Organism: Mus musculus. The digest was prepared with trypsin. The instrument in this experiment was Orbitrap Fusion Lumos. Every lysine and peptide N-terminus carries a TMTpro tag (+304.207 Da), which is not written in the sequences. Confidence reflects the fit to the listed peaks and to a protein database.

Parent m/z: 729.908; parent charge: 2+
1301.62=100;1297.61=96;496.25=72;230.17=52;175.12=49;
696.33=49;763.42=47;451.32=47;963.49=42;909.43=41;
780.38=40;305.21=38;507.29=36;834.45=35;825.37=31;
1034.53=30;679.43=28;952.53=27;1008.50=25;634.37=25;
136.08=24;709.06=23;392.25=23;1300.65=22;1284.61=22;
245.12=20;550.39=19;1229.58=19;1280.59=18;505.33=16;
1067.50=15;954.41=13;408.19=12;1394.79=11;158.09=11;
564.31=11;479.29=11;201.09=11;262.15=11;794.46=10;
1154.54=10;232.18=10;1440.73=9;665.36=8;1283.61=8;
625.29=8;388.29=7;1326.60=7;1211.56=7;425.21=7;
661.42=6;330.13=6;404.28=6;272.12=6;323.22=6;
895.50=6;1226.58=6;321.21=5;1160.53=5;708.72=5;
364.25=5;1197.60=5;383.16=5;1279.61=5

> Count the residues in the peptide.
7 amino acid residues.

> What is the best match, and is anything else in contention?
W[+15.9949]GTDEVK, very likely, 90%

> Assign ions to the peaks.
ion	m/z
cleaved tag	305.21
y1	451.32
a1	479.29
b1	507.29
y2	550.39
b2	564.31
y3-H2O	661.42
b3	665.36
y3	679.43
b4	780.38
y4	794.46
y5	895.50
b5	909.43
y6	952.53
b6	1008.50

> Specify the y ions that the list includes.
y1, y2, y3, y4, y5 and y6.